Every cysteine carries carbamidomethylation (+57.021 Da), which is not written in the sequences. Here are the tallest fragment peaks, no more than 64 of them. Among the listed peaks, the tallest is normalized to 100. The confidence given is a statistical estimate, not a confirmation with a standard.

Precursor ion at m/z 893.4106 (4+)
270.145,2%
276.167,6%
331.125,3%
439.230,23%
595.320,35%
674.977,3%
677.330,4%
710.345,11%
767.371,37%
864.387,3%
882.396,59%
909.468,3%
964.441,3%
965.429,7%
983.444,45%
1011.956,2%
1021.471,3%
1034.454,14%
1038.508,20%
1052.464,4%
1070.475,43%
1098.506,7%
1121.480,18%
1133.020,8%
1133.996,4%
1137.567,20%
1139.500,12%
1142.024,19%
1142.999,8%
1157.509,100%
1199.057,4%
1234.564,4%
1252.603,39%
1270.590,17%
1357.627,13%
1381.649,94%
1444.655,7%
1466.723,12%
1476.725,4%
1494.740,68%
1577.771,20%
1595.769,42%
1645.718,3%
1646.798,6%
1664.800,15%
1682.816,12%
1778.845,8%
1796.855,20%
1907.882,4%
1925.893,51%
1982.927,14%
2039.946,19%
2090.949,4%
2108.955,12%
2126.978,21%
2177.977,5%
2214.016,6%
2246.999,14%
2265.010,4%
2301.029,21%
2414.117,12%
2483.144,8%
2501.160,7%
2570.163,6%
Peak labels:
| m/z | ion |
|---|---|
| 276.17 | y2 +TR |
| 439.23 | y3 +Y |
| 595.32 | y5 +GV |
| 710.35 | y6 +D |
| 767.37 | y7 +G |
| 882.40 | y8 +N(+0.98) |
| 983.44 | y9 +T |
| 1070.48 | y10 +S |
| 1157.51 | y11 +S |
| 1270.59 | y12 +I |
| 1357.63 | y13 +S |
| 1444.66 | y14 +S |
| 1645.72 | y17 +GGS |
| 909.47 | b9 |
| 1038.51 | b10 +E |
| 1137.57 | b11 +V |
| 1252.60 | b12 +D |
| 1381.65 | b13 +E |
| 1494.74 | b14 +I |
| 1595.77 | b15 +T |
| 1682.82 | b16 +S |
| 1796.86 | b17 +N |
| 1925.89 | b18 +E |
| 1982.93 | b19 +G |
| 2039.95 | b20 +G |
| 2126.98 | b21 +S |
| 2214.02 | b22 +S |
| 2301.03 | b23 +S |
| 2414.12 | b24 +I |
| 2501.16 | b25 +S |
| 864.39 | y8-H2O |
| 965.43 | y9-H2O |
| 1052.46 | y10-H2O |
| 1139.50 | y11-H2O |
| 1476.73 | b14-H2O |
| 1577.77 | b15-H2O |
| 1664.80 | b16-H2O |
| 1778.85 | b17-H2O |
| 1907.88 | b18-H2O |
| 1011.96 | b20-NH3²⁺ |
| 2108.96 | b21-H2O |
| 1098.51 | b22-H2O²⁺ |
| 1142.02 | b23-H2O²⁺ |
| 1199.06 | b24-NH3²⁺ |
| 2483.14 | b25-H2O |
| 2570.16 | b26-H2O |
| 331.13 | int. SNE |
Possible sequences:
1. HGGRPIGSFEVDEITSNEGGSSSISSTN(+0.98)GDGVYTR (0.99)
PTMs: deamidation on N28; Share of listed intensity explained: 90%; From protein: Glycogen debranching enzyme (SMACR_01428, A0A8S8ZXT7); Location: 633-667; Species: Sordaria macrospora

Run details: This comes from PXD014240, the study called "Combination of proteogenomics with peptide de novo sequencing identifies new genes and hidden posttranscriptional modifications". The material is from Sordaria macrospora. Sample conditions: strain: R19027 (wild type); genotype: wild type; genome: PRJNA391581; material: mycelium; time: 7 days; medium: BMM liquid medium; method: trypsin digestion, pH 8. Proteins were digested with trypsin.